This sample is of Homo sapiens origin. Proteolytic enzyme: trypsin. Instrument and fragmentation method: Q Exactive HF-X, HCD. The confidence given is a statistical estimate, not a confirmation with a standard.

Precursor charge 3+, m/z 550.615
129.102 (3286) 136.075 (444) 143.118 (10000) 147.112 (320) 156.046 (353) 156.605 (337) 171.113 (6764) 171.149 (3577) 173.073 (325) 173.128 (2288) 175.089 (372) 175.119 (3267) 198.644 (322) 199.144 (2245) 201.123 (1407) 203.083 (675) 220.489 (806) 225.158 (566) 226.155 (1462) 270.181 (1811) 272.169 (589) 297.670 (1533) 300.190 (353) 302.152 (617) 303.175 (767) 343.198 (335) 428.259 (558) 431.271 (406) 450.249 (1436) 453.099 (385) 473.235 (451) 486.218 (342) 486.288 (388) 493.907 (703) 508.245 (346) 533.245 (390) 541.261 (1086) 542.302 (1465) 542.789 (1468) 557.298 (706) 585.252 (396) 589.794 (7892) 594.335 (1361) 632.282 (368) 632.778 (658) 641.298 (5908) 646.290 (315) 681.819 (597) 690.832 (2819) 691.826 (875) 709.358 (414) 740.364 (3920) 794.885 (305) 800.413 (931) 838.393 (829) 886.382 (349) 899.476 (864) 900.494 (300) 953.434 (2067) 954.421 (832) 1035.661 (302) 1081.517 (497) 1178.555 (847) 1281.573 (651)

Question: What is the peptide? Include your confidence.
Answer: AVVVCPKDEDYKQR (confidence 99%)

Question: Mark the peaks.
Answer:
- 136.075: Imm-Y
- 143.118: a2
- 171.113: b2
- 171.149: internal VV-CO
- 175.089: internal VC-CO
- 175.119: y1
- 199.144: internal VV
- 203.083: internal VC
- 226.155: internal PK
- 270.181: b3
- 297.670: y4 2+
- 302.152: internal VVC
- 303.175: y2
- 431.271: y3
- 541.261: y8 2+
- 585.252: internal PKDED
- 589.794: y9 2+
- 594.335: y4
- 632.282: y10-H2O 2+
- 632.778: y10-NH3 2+
- 641.298: y10 2+
- 681.819: y11-H2O 2+
- 690.832: y11 2+
- 709.358: y5
- 740.364: y12 2+
- 838.393: y6
- 953.434: y7
- 1081.517: y8
- 1281.573: y10

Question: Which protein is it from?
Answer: Heterogeneous nuclear ribonucleoprotein U (HNRNPU, Q00839), residues 603 to 616.

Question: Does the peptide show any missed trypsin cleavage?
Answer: Cleavage was missed after K7 and K12, for a total of 2.